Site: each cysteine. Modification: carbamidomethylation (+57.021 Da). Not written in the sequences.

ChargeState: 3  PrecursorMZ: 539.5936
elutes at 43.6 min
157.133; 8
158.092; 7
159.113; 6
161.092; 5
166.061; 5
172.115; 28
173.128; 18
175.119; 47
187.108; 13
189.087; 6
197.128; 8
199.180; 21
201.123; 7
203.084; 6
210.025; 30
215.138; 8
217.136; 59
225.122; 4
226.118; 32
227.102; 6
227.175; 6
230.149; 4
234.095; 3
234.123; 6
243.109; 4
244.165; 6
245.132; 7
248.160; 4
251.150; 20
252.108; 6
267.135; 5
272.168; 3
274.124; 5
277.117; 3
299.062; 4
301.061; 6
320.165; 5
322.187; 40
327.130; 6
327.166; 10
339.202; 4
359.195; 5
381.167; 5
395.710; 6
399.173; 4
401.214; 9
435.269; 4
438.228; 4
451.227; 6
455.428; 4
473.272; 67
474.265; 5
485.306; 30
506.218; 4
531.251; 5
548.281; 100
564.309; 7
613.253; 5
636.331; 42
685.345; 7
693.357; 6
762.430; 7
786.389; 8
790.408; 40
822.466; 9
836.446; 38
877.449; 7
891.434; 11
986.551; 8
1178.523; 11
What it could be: {"TSIHNFMTHPEFR": 0.99}
PTMs: none
Formula: C72H105N21O20S
Monoisotopic mass: 1615.7565 Da
Error: +1.5 ppm
Precursor neutral mass: 1615.759 Da
What each peak is: {"175.119": "y1", "322.187": "y2", "451.227": "y3", "226.118": "y3++", "548.281": "y4", "685.345": "y5", "786.389": "y6", "189.087": "b2", "158.092": "y1-NH3", "531.251": "y4-NH3", "161.092": "a2"}

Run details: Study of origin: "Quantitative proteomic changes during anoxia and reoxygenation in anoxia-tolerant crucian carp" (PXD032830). The sample: organism: Carassius carassius. The enzyme used for digestion was trypsin. Instrument | Q Exactive.